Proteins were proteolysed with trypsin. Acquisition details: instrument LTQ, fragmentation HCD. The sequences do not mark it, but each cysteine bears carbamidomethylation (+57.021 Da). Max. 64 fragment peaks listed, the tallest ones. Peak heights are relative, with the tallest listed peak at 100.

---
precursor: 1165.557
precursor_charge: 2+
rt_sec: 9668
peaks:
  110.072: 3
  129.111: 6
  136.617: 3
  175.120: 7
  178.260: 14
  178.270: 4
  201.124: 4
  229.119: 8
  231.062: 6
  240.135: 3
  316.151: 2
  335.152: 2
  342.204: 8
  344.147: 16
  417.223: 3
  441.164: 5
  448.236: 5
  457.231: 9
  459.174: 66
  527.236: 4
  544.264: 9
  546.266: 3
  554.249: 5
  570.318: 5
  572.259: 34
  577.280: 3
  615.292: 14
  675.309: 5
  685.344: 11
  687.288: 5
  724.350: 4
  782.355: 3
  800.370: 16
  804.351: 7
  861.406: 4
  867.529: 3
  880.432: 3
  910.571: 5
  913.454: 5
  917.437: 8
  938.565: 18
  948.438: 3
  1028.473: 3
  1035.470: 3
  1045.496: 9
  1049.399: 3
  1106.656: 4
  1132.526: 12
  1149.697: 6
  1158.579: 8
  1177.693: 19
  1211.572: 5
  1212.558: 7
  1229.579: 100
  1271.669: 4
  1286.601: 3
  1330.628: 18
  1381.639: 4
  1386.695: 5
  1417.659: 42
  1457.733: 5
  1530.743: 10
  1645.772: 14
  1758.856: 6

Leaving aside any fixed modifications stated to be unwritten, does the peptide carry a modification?
No, none to report.

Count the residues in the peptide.
Number of residues: 20.

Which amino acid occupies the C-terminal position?
Arginine, i.e. R.

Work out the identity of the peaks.
175.120 = y1; 335.152 = y2; 448.236 = y3; 577.280 = y4; 724.350 = y5; 861.406 = y6; 948.438 = y7; 1035.470 = y8; 1132.526 = y9; 1229.579 = y10; 615.292 = y10(2+); 1330.628 = y11; 1417.659 = y12; 1530.743 = y13; 1645.772 = y14; 1758.856 = y15; 231.062 = b2; 344.147 = b3; 459.174 = b4; 572.259 = b5; 685.344 = b6; 800.370 = b7; 913.454 = b8; 1211.572 = y10-H2O; 1212.558 = y10-NH3; 441.164 = b4-H2O; 554.249 = b5-H2O; 782.355 = b7-H2O; 316.151 = a3; 544.264 = a5; 201.124 = internal IS; 229.119 = internal DL; 342.204 = internal LDI; 457.231 = internal DLDI; 110.072 = imm H

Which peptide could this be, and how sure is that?
DDLDIIDISTPPSSHFELCR, probability 99%

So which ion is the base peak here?
m/z 1229.579, ion y10, the last 10 residues (PPSSHFELCR), charge 1+.